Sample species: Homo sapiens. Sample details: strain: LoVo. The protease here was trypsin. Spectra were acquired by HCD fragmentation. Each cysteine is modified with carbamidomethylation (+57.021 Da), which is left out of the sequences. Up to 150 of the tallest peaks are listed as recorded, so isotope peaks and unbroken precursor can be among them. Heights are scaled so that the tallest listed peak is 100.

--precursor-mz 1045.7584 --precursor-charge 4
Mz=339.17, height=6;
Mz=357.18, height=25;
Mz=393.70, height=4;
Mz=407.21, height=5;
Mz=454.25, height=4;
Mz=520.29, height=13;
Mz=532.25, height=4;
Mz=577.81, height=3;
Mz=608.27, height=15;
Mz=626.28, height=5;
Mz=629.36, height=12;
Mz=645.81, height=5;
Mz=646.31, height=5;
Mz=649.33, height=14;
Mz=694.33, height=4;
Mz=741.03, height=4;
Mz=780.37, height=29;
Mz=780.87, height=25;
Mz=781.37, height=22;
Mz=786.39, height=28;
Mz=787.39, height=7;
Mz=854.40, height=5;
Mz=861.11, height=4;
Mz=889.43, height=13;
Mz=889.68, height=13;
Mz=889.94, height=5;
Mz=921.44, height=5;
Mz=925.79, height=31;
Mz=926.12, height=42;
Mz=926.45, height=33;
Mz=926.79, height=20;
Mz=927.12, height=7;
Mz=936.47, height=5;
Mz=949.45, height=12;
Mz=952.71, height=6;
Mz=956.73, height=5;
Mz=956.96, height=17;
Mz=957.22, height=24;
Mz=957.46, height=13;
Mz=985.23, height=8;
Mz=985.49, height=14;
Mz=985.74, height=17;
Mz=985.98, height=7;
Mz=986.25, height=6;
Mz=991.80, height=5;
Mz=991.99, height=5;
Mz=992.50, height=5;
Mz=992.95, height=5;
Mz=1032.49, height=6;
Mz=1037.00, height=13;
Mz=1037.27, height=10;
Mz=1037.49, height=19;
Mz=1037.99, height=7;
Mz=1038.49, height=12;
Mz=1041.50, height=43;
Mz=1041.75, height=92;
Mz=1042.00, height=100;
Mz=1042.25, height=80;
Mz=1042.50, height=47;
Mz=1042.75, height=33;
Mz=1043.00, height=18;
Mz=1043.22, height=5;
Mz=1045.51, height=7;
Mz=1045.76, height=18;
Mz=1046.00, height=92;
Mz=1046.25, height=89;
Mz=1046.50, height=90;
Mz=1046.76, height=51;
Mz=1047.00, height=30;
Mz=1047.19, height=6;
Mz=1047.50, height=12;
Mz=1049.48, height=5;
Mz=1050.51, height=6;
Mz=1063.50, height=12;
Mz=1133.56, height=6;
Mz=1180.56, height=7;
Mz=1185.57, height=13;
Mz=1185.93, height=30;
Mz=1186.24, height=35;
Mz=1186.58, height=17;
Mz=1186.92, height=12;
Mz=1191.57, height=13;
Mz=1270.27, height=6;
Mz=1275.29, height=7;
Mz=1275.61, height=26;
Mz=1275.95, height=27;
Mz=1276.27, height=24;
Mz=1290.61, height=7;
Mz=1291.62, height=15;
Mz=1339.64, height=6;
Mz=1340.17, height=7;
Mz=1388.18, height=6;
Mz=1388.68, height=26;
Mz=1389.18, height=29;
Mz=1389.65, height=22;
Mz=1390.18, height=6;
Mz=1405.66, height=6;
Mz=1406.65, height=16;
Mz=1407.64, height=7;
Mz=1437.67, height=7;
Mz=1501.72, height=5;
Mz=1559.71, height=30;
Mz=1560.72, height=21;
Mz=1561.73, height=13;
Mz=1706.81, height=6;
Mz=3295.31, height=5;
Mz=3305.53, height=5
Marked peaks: y(3) +MTR (407.21) | y(4) +I (520.29) | y(5) +E (649.33) | y(6) +H (786.39) | y(6)(2+) (393.70) | y(7) +Y (949.45) | y(8) +N (1063.50) | y(8)(2+) (532.25) | y(9) +Q (1191.57) | y(10) +V (1290.61) | y(10)(2+) (645.81) | y(13) +PGD (1559.71) | y(13)(2+) (780.37) | y(14) +F (1706.81) | y(16)(2+) +LY (991.99) | y(17)(2+) +V (1041.50) | y(22)(2+) (1339.64) | y(30)(3+) (1185.57) | y(33)(3+) +PGD (1275.29) | b(3) +QDL (357.18) | b(6) +PGD (626.28) | b(11) (1180.56) | b(13) +PQ (1405.66) | b(25)(2+) (1388.18) | b(25)(3+) (925.79) | y(17)-18(2+) (1032.49) | b(3)-18 (339.17) | b(6)-18 (608.27) | b(13)-18(2+) (694.33) | y(10)(2+) M+1 (646.31) | y(6) M+1 (787.39) | b(25)(3+) M+1 (926.12) | b(25)(3+) M+2 (926.45) | b(25)(3+) M+3 (926.79) | y(17)(2+) M+1 (1042.00) | y(17)(2+) M+2 (1042.50) | y(17)(2+) M+3 (1043.00) | y(13) M+1 (1560.72) | y(13) M+2 (1561.73)
Peptide call: QDLPGDPAKEEPQPPPQHHVLYFPGDVQNYHEIMTR
Certainty: confident
Competing matches: none
PTMs: none
Calculated mass: 4178.9909 Da
Precursor error: +3.3 ppm
Share of listed intensity explained: 35%
Bonds covered: 18 of 35
Taxon: Homo sapiens
Precursor neutral mass: 4179.004 Da
Residues whose order the peaks leave open: Q1-L3, P4-D6, P7-E11, P12-Q13, P15-H19, L21-Y22, P24-G25, M34-R36